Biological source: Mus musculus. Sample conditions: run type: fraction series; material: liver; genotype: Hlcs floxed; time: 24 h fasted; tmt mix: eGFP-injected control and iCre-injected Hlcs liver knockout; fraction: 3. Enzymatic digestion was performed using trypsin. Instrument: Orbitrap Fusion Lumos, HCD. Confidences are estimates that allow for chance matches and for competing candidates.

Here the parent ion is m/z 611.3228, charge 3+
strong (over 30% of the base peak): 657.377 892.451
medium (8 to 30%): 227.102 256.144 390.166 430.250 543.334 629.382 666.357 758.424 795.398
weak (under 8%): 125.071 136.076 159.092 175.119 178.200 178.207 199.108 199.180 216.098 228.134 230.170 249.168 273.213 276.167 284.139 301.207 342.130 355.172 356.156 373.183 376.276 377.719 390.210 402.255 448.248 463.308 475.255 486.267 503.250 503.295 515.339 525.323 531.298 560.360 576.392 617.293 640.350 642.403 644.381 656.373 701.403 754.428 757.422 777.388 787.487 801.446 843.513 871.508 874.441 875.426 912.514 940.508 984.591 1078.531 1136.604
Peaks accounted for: 136.076 -> immonium Y, 159.092 -> immonium W, 175.119 -> y1+, 199.108 -> int(PE-CO), 216.098 -> int(NT), 227.102 -> int(PE), 228.134 -> int(LN), 230.170 -> cleaved tag, 256.144 -> int(PW-CO), 273.213 -> a1+, 276.167 -> y2+, 284.139 -> int(PW), 301.207 -> b1+, 373.183 -> y3-NH3+, 390.166 -> int(PEY), 390.210 -> y3+, 402.255 -> a2+, 430.250 -> b2+, 486.267 -> y4-NH3+, 503.250 -> int(PEYI), 503.295 -> y4+, 515.339 -> a3+, 525.323 -> b3-H2O+, 543.334 -> b3+, 617.293 -> int(PEYIN), 629.382 -> a4+, 640.350 -> b4-NH3+, 657.377 -> b4+, 666.357 -> y5+, 754.428 -> b5+, 777.388 -> y6-H2O+, 795.398 -> y6+, 874.441 -> y7-H2O+, 875.426 -> y7-NH3+, 892.451 -> y7+, 912.514 -> a6+, 940.508 -> b6+, 1078.531 -> y8+
Interpretation: (tmt)-AELNPWPEYINTR - almost certain
Formula: C81[13C]4H127N20[15N]O24; Calculated mass: 1830.9467 Da; Precursor error: -0.1 ppm; Explained intensity: 83%; Cleavages seen: 12 of 12; From protein: Threonine--tRNA ligase 1, cytoplasmic (Tars1, Q9D0R2); Residues: 44-56; Neutral mass: 1830.947 Da; Order not shown by the fragments: none